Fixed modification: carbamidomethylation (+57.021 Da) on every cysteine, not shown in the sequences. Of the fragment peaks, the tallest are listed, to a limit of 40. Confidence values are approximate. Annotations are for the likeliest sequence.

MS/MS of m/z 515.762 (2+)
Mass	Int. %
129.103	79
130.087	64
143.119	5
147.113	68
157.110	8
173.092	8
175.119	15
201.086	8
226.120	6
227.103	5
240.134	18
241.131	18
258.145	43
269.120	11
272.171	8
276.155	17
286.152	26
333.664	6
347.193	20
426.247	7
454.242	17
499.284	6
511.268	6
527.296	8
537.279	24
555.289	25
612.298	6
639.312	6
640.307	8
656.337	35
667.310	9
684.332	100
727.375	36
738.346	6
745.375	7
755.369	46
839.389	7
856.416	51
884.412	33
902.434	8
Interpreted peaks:
147.113: y1 +K
276.155: y2 +E
347.193: y3 +A
745.375: y7
286.152: b2 +RE
454.242: b4 +PA
555.289: b5 +T
684.332: b6 +E
755.369: b7 +A
884.412: b8 +E
129.103: y1-H2O
130.087: y1-NH3
258.145: y2-H2O
537.279: b5-H2O
667.310: b6-NH3
333.664: b6-H2O 2+
738.346: b7-NH3
426.247: a4
527.296: a5
656.337: a6
727.375: a7
856.416: a8
173.092: internal AT
201.086: internal EA
227.103: internal EP
Potential peptides:
  REPATEAEK | 99%
Formula: C42H71N13O17; Cleavages seen: 6 of 8; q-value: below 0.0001; Protein match: Macrodomain Ori protein (PMI3296, B4F1T7); Protein positions: 50-58; Taxon: Proteus mirabilis

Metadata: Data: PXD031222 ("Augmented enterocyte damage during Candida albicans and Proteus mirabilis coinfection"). The study's record names Candida albicans and Proteus mirabilis HI4320. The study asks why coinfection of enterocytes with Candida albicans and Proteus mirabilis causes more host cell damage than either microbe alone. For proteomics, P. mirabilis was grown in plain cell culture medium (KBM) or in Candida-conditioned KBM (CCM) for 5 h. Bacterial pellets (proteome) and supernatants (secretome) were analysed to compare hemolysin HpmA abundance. Sample details: strain: HI4320; medium: KBM cell culture medium; treatment: none (unconditioned medium); time: 5 h. The proteins underwent trypsin digestion. The spectra were recorded on Q Exactive HF.